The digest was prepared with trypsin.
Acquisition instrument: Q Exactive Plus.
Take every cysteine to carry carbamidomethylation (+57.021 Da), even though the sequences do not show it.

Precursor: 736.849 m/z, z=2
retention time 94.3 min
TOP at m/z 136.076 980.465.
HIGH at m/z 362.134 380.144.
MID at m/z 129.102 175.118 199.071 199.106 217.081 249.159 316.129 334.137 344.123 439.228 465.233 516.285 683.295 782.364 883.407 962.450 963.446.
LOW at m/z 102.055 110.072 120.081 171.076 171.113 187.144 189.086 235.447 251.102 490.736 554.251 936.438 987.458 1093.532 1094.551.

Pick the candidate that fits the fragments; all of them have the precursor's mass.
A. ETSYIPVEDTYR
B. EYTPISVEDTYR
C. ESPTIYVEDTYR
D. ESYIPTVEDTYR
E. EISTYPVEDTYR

The answer is D. Count the b and y ions that match: 5 for A, 5 for B, 6 for C, 10 for D and 5 for E.

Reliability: 99%
Peak annotations: [(980.465, "y_8"), (136.076, "Imm-Y"), (362.134, "b_3-H2O"), (380.144, "b_3"), (199.071, "b_2-H2O"), (439.228, "y_3"), (683.295, "y_5"), (217.081, "b_2"), (963.446, "y_8-NH3"), (883.407, "y_7"), (782.364, "y_6"), (175.118, "y_1"), (962.450, "y_8-H2O"), (199.106, "int PT"), (490.736, "y_8++"), (171.113, "int PT-CO"), (554.251, "y_4"), (251.102, "int SY"), (189.086, "a_2"), (102.055, "a_1")]